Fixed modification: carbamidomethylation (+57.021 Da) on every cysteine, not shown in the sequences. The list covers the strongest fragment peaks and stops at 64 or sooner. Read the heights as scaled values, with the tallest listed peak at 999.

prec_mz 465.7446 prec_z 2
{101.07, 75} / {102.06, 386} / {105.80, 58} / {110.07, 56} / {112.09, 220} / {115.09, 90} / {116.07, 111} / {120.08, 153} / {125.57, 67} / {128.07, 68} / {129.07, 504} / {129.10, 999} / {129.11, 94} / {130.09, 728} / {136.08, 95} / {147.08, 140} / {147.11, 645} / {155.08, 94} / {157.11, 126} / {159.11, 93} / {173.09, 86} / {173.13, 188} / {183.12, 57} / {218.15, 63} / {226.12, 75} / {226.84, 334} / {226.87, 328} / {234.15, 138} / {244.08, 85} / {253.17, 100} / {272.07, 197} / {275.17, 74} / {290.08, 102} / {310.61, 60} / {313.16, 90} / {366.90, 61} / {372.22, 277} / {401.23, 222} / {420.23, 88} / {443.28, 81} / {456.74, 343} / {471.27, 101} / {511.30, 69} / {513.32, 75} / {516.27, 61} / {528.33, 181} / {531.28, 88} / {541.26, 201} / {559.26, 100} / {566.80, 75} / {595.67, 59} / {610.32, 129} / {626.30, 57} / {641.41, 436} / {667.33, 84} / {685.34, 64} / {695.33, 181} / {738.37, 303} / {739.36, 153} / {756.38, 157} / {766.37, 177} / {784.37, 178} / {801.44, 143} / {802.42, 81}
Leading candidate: ECLRPGAK
Reliability: 99%
Theoretical neutral mass: 929.4753 Da
Precursor error: -0.7 ppm
Share of listed intensity explained: 63%
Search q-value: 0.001
Protein match: Complement factor I (CFI, A0A9L0RE17)
Residues: 152-159
Species: Equus caballus
Specificity: one end was not made by the enzyme
Order taken from the database: none
Labelled peaks:
{101.07, 75} (int(GA-CO)) / {102.06, 386} (a1+) / {105.80, 58} (?) / {110.07, 56} (?) / {112.09, 220} (immonium R-NH3) / {115.09, 90} (?) / {116.07, 111} (?) / {120.08, 153} (?) / {125.57, 67} (?) / {128.07, 68} (?) / {129.07, 504} (int(GA)) / {129.10, 999} (y1-H2O+) / {129.11, 94} (immonium R) / {130.09, 728} (y1-NH3+) / {136.08, 95} (?) / {147.08, 140} (?) / {147.11, 645} (y1+) / {155.08, 94} (int(PG)) / {157.11, 126} (?) / {159.11, 93} (?) / {173.09, 86} (?) / {173.13, 188} (?) / {183.12, 57} (?) / {218.15, 63} (y2+) / {226.12, 75} (int(PGA)) / {226.84, 334} (?) / {226.87, 328} (?) / {234.15, 138} (?) / {244.08, 85} (?) / {253.17, 100} (?) / {272.07, 197} (b2-H2O+) / {275.17, 74} (y3+) / {290.08, 102} (b2+) / {310.61, 60} (?) / {313.16, 90} (?) / {366.90, 61} (?) / {372.22, 277} (y4+) / {401.23, 222} (y7++) / {420.23, 88} (?) / {443.28, 81} (?) / {456.74, 343} (p-H2O++) / {471.27, 101} (?) / {511.30, 69} (y5-NH3+) / {513.32, 75} (?) / {516.27, 61} (?) / {528.33, 181} (y5+) / {531.28, 88} (?) / {541.26, 201} (b4-H2O+) / {559.26, 100} (b4+) / {566.80, 75} (?) / {595.67, 59} (?) / {610.32, 129} (?) / {626.30, 57} (?) / {641.41, 436} (y6+) / {667.33, 84} (?) / {685.34, 64} (?) / {695.33, 181} (b6-H2O+) / {738.37, 303} (?) / {739.36, 153} (?) / {756.38, 157} (a7+) / {766.37, 177} (b7-H2O+) / {784.37, 178} (b7+) / {801.44, 143} (y7+) / {802.42, 81} (?)

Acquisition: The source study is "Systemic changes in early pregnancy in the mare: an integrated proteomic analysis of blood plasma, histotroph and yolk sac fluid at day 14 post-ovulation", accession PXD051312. Organism: Equus caballus. Sample conditions: health: non-pregnant; time: day 14 post-ovulation. Protease used: trypsin. Fragmented by HCD.